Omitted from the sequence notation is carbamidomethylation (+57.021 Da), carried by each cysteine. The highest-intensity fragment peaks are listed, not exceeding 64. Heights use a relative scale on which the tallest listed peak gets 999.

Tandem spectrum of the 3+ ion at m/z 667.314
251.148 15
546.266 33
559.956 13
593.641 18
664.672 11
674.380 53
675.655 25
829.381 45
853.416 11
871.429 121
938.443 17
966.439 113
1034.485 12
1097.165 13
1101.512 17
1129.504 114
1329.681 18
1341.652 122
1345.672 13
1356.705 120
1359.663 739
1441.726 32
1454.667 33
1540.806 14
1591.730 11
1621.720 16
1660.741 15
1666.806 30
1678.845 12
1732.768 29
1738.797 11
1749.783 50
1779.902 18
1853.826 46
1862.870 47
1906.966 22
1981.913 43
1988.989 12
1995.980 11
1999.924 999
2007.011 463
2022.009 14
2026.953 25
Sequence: HLQTYGEHYPLDHFDK (very high, 99%)
Modifications: none
Molecular formula: C92H126N24O27
Theoretical neutral mass: 1998.9224 Da
From protein: 2-oxoisovalerate dehydrogenase subunit alpha (Bckdha, Q3U3J1)
Position in protein: 431-446
Organism: Mus musculus
Neutral mass: 1998.920 Da
Residues the ladder does not order: T4-E7, P10-D12
Ion assignments: y4 (546.266); y7 (871.429); y8 (1034.485); y13 (1621.720); y14 (1749.783); y15 (1862.870); b2 (251.148); b7 (829.381); b8 (966.439); b9 (1129.504); b12 (1454.667); b13 (1591.730); b14 (1738.797); b15 (1853.826); y7-H2O (853.416); y14-NH3 (1732.768); a8 (938.443); a9 (1101.512); precursor (1999.924)

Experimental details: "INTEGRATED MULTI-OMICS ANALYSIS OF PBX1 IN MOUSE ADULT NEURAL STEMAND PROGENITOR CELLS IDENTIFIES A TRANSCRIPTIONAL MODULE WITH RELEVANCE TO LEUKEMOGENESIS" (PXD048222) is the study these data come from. The biological source of the sample is Mus musculus. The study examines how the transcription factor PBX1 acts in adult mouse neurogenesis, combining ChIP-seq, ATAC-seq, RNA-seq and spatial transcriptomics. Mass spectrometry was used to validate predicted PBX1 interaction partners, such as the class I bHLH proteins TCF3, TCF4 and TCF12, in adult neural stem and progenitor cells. Protease used: trypsin. The mass spectrometer was timsTOF Pro 2. Fragment peaks have been charge-reduced to 1+ wherever their charge could be determined.